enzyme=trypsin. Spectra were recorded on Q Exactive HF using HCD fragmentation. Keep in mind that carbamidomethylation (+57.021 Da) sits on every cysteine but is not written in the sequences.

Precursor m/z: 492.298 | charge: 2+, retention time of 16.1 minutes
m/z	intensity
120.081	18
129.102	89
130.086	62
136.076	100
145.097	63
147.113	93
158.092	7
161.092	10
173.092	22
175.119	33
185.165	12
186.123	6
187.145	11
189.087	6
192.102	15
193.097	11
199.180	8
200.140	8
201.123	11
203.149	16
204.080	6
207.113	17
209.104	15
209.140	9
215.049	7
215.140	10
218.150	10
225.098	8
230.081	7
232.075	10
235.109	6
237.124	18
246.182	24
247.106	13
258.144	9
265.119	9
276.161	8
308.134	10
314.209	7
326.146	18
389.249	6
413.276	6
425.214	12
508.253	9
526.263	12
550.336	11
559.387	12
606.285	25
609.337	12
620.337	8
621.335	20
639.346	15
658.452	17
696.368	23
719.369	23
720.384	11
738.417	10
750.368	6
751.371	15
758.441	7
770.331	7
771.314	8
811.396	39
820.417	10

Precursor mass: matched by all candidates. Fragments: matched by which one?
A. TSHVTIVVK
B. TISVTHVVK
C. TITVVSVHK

TSHVTIVVK, candidate A. b and y ions matched to peaks: 10 for A, 5 for B and 2 for C.

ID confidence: 0.99
Fragment matches: 129.102 = y1-18 | 130.086 = y1-17 | 147.113 = y1 | 161.092 = a2 | 189.087 = b2 | 246.182 = y2 | 308.134 = b3-18 | 314.209 = VTI internal | 326.146 = b3 | 389.249 = y7-18(2+) | 413.276 = VTIV internal | 425.214 = b4 | 508.253 = b5-18 | 526.263 = b5 | 559.387 = y5 | 621.335 = b6-18 | 639.346 = b6 | 658.452 = y6 | 738.417 = b7